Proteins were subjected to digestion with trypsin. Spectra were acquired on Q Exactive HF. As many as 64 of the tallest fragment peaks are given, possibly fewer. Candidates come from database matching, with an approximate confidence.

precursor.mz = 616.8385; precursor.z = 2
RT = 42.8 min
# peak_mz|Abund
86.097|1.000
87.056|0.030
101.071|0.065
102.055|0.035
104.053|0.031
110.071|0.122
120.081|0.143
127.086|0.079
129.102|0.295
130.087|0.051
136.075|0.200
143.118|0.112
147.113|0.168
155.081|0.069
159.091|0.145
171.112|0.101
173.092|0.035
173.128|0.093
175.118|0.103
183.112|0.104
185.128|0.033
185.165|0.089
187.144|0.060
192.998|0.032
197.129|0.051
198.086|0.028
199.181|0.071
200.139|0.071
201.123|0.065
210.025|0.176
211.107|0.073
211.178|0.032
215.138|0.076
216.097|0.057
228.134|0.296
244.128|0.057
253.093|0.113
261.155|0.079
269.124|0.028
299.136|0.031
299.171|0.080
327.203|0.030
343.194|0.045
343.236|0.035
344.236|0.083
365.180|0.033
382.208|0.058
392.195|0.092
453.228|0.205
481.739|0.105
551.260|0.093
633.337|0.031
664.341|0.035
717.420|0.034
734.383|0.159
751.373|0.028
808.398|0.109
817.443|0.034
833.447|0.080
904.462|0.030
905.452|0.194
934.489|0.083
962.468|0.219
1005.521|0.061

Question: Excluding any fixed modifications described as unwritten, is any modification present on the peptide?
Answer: No, none to report.

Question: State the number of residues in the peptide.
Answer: A total of 12 residues.

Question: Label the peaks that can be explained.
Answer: 147.113 is y1; 261.155 is y2; 392.195 is y3; 633.337 is y6; 734.383 is y7; 833.447 is y8; 934.489 is y9; 228.134 is b2; 299.171 is b3; 129.102 is y1-H2O; 130.087 is y1-NH3; 244.128 is y2-NH3; 211.107 is b2-NH3; 382.208 is b4-H2O; 200.139 is a2; 343.194 is VTAA internal; 86.097 is L/I immonium; 87.056 is N immonium; 104.053 is M immonium

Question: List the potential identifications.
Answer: LNATVTAAVMNK [0.99]